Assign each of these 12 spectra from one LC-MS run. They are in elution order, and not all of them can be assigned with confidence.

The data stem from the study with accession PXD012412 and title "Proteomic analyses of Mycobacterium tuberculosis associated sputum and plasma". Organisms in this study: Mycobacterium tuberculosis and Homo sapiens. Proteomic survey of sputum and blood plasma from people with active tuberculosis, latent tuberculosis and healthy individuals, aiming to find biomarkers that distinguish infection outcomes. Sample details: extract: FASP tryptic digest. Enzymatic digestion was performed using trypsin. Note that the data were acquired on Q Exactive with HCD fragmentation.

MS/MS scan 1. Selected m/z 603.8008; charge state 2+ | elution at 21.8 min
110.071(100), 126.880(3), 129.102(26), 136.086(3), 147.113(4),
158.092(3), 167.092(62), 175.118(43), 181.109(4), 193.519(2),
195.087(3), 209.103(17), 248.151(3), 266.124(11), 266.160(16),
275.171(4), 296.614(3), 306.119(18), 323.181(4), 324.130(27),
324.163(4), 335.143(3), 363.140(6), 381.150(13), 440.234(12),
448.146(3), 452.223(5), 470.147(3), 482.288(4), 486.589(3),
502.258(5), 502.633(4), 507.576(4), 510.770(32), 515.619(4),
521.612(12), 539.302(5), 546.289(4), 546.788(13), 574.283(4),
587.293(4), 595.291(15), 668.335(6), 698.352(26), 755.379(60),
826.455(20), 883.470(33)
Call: DAHKSEVAH[Carbamidomethyl]R
Confidence: 75%
Neutral mass: 1205.587 Da
Annotation: immonium H 110.07, y1-17 158.09, y1 175.12, AH-28 internal 181.11, AH internal 209.10, AH[Carbamidomethyl] internal 266.12, HK internal 266.16, b3-18 306.12, b3 324.13, y3 440.23, b4 452.22, y8-17^2 502.26, y8^2 510.77, y4 539.30, y9^2 546.29, parent-17^2 595.29, y6 755.38, y7 883.47

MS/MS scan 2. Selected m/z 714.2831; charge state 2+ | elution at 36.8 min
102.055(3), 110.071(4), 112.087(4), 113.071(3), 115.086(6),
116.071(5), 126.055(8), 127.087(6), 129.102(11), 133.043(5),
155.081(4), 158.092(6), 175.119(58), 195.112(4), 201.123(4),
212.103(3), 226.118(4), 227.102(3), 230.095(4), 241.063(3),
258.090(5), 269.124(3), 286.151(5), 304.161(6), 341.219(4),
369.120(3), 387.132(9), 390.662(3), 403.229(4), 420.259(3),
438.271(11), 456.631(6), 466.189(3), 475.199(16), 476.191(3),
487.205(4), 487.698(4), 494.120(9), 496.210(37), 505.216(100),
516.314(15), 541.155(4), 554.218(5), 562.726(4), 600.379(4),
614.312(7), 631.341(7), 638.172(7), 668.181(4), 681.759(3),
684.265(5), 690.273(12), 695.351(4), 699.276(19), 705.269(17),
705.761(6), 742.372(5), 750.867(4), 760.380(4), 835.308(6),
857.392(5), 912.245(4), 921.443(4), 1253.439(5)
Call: unassigned
Neutral mass: 1426.552 Da

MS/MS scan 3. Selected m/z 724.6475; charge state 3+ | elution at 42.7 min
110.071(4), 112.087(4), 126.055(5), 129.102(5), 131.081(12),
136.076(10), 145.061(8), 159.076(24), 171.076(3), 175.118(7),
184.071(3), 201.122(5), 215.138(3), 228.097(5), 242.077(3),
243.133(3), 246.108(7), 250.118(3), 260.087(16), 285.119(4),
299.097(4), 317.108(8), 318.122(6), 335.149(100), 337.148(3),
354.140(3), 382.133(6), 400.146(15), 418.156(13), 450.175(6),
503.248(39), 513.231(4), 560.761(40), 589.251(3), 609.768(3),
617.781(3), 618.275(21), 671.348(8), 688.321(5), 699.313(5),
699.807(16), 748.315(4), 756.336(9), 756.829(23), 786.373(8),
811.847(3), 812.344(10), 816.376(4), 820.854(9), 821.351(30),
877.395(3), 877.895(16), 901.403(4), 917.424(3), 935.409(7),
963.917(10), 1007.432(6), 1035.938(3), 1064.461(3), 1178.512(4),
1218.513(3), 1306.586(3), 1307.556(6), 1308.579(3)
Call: TGSGDIENYN[Deamidated]DATQVRDC[Carbamidomethyl]R
Confidence: 98%
Calculated monoisotopic mass: 2170.9185 Da; Mass error: +1.0 ppm; Explained intensity: 81%; Cleavages seen: 14 of 18; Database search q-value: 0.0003; Neutral mass: 2170.921 Da; Order not fixed by the main ion series: A12-R16
Annotation: immonium R-17 112.09, a2 131.08, immonium Y 136.08, GS internal 145.06, b2 159.08, y1 175.12, IE-28 internal 215.14, b3-18 228.10, SGD-18 internal 242.08, IE internal 243.13, b3 246.11, SGD internal 260.09, b4-18 285.12, GSGD internal 317.11, y2-17 318.12, y2 335.15, b5-18 400.15, b5 418.16, y3 450.18, y8^2 503.25, b6-18 513.23, y9^2 560.76, y4-17 589.25, y10-17^2 609.77, y10^2 618.28, y5-17 688.32, y11^2 699.81, y12-17^2 748.32, y12^2 756.83, y13-18^2 812.34, y6-17 816.38, y13^2 821.35, y14^2 877.90, y7-17 917.42, y15^2 935.41, y16^2 963.92, y17^2 1007.43, y18^2 1035.94, y10-17 1218.51

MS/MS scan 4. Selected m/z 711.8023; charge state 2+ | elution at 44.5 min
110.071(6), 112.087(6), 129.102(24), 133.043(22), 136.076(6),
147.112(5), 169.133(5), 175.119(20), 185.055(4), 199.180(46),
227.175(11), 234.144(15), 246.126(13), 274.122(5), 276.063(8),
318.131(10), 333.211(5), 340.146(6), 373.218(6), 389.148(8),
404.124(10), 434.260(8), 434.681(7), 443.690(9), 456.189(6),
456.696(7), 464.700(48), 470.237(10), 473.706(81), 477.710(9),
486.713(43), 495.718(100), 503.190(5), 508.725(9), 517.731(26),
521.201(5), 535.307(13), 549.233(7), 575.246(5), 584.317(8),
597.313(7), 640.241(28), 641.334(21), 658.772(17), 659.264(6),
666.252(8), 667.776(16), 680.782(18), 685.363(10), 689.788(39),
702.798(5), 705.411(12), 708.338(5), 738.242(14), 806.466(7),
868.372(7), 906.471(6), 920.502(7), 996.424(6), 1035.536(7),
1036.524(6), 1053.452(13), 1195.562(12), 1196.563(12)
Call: C[Carbamidomethyl]LDPVDTPNPTR, carrying a calcium ion in place of two protons (+37.947 Da) at an undetermined site
Confidence: 90%
Protein's organism: Homo sapiens; Neutral mass: 1421.590 Da
Annotation: immonium R-17 112.09, a1 133.04, y1 175.12, a2 246.13, b2 274.12, y3 373.22, b3 389.15, y4-17 470.24, y9-18^2 508.73, y9^2 517.73, y10^2 575.25, y5 584.32, y6 685.36, parent-18^2 702.80, b6 738.24

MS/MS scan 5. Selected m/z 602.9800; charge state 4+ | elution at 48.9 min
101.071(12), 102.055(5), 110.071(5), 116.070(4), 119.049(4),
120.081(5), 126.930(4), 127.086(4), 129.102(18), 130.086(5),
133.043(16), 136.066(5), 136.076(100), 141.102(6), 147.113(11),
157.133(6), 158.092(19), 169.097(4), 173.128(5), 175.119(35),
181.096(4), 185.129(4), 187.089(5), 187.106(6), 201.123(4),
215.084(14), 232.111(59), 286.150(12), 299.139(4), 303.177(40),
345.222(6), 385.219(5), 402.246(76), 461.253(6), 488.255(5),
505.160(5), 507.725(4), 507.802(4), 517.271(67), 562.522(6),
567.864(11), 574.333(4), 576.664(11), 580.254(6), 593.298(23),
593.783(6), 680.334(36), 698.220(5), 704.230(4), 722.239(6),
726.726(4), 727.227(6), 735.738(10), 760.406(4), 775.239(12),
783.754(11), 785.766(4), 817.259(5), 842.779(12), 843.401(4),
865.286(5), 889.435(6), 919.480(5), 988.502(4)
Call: C[Carbamidomethyl]VAQC[Carbamidomethyl]GC[Carbamidomethyl]YDKDGNYYDVGAR and a calcium ion in place of two protons (+37.947 Da), position not fixed by the fragments
Confidence: 40%
Neutral mass: 2407.891 Da
Annotation: immonium Q 101.07, a1 133.04, immonium Y 136.08, y1-17 158.09, y1 175.12, a2 232.11, y3-17 286.15, y3 303.18, y4-17 385.22, y4 402.25, y5 517.27, y6 680.33, b11^2 698.22, b12^2 726.73, b12^2 isotope 727.23, b13-17^2 775.24, b13^2 783.75, y7 843.40, b14^2 865.29

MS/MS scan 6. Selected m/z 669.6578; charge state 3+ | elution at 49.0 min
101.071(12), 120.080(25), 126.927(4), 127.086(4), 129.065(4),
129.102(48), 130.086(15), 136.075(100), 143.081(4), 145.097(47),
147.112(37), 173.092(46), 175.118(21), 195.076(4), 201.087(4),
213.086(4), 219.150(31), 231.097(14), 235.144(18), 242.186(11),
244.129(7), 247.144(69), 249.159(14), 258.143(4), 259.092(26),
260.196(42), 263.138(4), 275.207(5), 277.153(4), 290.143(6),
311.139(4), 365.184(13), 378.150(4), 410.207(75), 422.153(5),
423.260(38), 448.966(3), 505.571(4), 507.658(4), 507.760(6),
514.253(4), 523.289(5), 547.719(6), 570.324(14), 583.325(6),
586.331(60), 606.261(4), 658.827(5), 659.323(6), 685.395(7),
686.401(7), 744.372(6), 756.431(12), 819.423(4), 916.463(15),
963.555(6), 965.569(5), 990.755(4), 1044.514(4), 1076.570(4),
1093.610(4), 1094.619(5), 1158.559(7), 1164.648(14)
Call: EEYVGLSANQC[Carbamidomethyl]AVPAKDR
Confidence: 99%
Calculated monoisotopic mass: 2005.9527 Da; Mass error: -0.6 ppm; Explained intensity: 31%; Cleavages seen: 11 of 17; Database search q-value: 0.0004; Protein's organism: Homo sapiens; Neutral mass: 2005.952 Da; Order not fixed by the main ion series: V4-L6, S7-A8, P14-K16
Annotation: immonium Q 101.07, immonium Y 136.08, y1 175.12, a2 231.10, GLS internal 258.14, b2 259.09, y2 290.14, b3 422.15, y9-17^2 514.25, y5 586.33, y12^2 658.83, y12^2 isotope 659.32, y6 685.40, y7 756.43, y8 916.46, y9 1044.51, y10 1158.56

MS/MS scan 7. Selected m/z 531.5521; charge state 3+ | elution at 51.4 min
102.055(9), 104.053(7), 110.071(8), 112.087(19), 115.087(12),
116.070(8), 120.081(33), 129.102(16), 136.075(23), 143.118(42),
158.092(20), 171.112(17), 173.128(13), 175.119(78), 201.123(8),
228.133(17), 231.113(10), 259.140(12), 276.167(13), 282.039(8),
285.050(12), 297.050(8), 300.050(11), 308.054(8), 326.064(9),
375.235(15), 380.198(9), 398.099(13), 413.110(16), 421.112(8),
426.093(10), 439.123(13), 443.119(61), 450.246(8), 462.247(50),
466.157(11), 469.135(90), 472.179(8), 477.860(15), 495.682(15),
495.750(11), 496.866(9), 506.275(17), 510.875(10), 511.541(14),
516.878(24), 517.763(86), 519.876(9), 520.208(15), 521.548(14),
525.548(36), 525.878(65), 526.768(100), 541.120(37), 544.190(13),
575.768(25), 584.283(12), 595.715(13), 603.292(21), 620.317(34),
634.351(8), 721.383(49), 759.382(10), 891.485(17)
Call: SGNEDEFRNMVTR + a calcium ion in place of two protons (+37.947 Da) (site open)
Confidence: 90%
Neutral mass: 1591.634 Da
Annotation: immonium E 102.06, immonium M 104.05, immonium R-17 112.09, immonium F 120.08, y1-17 158.09, VT-28 internal 173.13, y1 175.12, VT internal 201.12, y2-17 259.14, y2 276.17, NE[Cation:Ca] internal 282.04, y3 375.24, y6-17^2 380.20, a4 398.10, b4 426.09, y7^2 462.25, y4 506.28, y8-18^2 517.76, parent-18^3 525.55, parent-17^3 525.88, y8^2 526.77, b5 541.12, b9^2 544.19, y9-17^2 575.77, y9^2 584.28, y5-17 603.29, y5 620.32

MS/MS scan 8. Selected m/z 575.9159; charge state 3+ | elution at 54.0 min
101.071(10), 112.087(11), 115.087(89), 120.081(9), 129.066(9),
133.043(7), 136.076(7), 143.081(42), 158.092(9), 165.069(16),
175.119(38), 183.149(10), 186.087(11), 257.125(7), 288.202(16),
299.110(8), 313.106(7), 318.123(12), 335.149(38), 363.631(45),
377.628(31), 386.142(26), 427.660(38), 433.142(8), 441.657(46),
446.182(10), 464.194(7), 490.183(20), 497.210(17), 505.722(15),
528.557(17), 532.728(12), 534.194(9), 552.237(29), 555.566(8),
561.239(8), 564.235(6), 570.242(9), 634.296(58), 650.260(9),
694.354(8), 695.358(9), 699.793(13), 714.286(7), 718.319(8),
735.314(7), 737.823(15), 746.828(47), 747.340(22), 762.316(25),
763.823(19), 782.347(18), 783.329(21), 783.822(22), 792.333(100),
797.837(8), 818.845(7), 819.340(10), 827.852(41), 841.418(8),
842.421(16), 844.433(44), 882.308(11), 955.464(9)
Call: AAGGAVC[Carbamidomethyl]EQPLGLEC[Carbamidomethyl]R with a calcium ion in place of two protons (+37.947 Da); the site is not settled
Confidence: 90%
Protein's organism: Homo sapiens; Neutral mass: 1724.726 Da
Annotation: immonium Q 101.07, immonium R-17 112.09, a2 115.09, AG internal 129.07, immonium C(cam) 133.04, b2 143.08, y1-17 158.09, y1 175.12, AGG internal 186.09, b4 257.13, y2-17 318.12, y2 335.15, y3-18 446.18, y3 464.19, y14^3 528.56, y15^3 552.24, y9-18^2 561.24, y9^2 570.24, y5 634.30, y10^2 650.26, y11^2 699.79, y12^2 735.31, y13^2 763.82, y14-18^2 783.33, y14-17^2 783.82, y14^2 792.33, y15-18^2 818.85, y15-17^2 819.34, y15^2 827.85, y7 844.43, b9 882.31, y8-17 955.46

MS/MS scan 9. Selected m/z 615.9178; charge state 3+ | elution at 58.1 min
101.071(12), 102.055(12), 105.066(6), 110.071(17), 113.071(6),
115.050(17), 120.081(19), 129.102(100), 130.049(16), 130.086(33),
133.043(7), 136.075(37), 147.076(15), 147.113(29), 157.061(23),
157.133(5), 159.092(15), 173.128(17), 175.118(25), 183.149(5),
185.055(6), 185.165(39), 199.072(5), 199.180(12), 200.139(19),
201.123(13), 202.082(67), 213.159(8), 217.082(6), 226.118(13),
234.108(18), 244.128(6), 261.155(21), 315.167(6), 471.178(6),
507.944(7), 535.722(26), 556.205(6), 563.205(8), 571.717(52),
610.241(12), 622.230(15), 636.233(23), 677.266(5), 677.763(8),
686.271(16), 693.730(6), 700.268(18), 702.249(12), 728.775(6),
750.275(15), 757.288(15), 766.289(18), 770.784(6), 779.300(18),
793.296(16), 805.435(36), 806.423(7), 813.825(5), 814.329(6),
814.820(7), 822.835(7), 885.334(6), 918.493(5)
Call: SNLC[Carbamidomethyl]ALC[Carbamidomethyl]IGDEQGENK with a calcium ion in place of two protons (+37.947 Da) (unlocalised)
Confidence: 40%
Neutral mass: 1844.732 Da
Annotation: immonium Q 101.07, immonium E 102.06, y1-18 129.10, y1-17 130.09, immonium C(cam) 133.04, y1 147.11, b2-17 185.06, b2 202.08, y2-17 244.13, y2 261.16, b3 315.17, parent-17^3 610.24, y12-18^2 677.27, y12-17^2 677.76, y12^2 686.27, y13-18^2 757.29, y13^2 766.29, y14-18^2 813.83, y14-17^2 814.33, y14^2 822.84

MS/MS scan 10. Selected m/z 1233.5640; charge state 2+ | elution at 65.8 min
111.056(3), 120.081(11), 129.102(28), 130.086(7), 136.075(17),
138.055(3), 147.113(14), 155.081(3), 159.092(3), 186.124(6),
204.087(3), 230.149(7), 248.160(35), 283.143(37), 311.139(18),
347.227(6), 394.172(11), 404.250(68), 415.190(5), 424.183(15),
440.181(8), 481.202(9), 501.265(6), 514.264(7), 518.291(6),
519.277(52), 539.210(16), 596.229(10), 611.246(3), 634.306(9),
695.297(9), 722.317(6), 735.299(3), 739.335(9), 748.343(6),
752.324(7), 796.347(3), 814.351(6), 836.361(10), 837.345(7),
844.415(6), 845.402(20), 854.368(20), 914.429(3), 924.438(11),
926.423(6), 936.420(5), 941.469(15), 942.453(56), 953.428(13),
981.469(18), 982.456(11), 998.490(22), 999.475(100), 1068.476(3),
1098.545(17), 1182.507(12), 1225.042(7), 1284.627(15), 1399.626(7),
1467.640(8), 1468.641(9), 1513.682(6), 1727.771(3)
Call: YFENGKDVNDWVGPPNDN[Deamidated]GVTK
Confidence: 99%
Calculated monoisotopic mass: 2465.1135 Da; Mass error: -0.0 ppm; Explained intensity: 86%; Cleavages seen: 19 of 21; Protein's organism: Homo sapiens; Neutral mass: 2465.113 Da; Order not fixed by the main ion series: Y1-F2, N4-G5
Annotation: immonium F 120.08, y1-18 129.10, y1-17 130.09, immonium Y 136.08, y1 147.11, GP internal 155.08, immonium W 159.09, GK internal 186.12, y2-18 230.15, y2 248.16, a2 283.14, b2 311.14, y3 347.23, y4 404.25, NGKD internal 415.19, PPND internal 424.18, b3 440.18, y5-18 501.27, y5 519.28, PPNDN[Deamidated] internal 539.21, PPNDN[Deamidated]G internal 596.23, b5 611.25, y6 634.31, b6-17 722.32, b6 739.34, y7 748.34, b7-18 836.36, b7-17 837.35, y8 845.40, b7 854.37, y9-18 924.44, b8-17 936.42, y9 942.45, b8 953.43, y10-18 981.47, y10-17 982.46, y10 999.48, y11 1098.55, b10 1182.51, parent-17^2 1225.04, y12 1284.63, y13 1399.63, b12 1467.64, b12 isotope 1468.64, y14 1513.68, y16 1727.77

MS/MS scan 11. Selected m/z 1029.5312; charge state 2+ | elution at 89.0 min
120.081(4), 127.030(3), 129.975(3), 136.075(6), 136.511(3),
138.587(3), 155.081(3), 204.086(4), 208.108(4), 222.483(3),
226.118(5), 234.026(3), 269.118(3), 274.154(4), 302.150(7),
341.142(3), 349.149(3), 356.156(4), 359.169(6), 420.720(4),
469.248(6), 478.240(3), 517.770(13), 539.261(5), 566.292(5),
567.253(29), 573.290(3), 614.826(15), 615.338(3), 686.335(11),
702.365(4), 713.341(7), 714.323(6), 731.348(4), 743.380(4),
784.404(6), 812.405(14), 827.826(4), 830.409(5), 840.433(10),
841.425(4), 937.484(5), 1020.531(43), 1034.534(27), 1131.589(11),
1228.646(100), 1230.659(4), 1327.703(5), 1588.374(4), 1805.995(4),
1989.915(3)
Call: QPFGPGFVPPPPPPPYGPGR
Confidence: 90%
Calculated monoisotopic mass: 2057.0523 Da; Mass error: -2.2 ppm; Explained intensity: 76%; Cleavages seen: 8 of 19; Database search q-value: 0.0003; Protein's organism: Homo sapiens; Neutral mass: 2057.048 Da; Order not fixed by the main ion series: Q1-P2, F3-F7, P14-R20
Annotation: immonium F 120.08, immonium Y 136.08, GP internal 155.08, b2-18 208.11, b2 226.12, PFG internal 302.15, b3-17 356.16, FGPG internal 359.17, y10^2 517.77, y11^2 566.29, b6-17 567.25, y12^2 614.83, b7-18 713.34, b7-17 714.32, b7 731.35, y7 743.38, b8-18 812.41, b8 830.41, y8 840.43, y9 937.48, parent-18^2 1020.53, y10 1034.53, y11 1131.59, y12 1228.65, y13 1327.70

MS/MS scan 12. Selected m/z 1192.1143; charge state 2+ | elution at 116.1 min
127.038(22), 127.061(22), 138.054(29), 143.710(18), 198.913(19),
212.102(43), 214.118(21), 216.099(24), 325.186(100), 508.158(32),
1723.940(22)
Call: no reliable match
Neutral mass: 2382.214 Da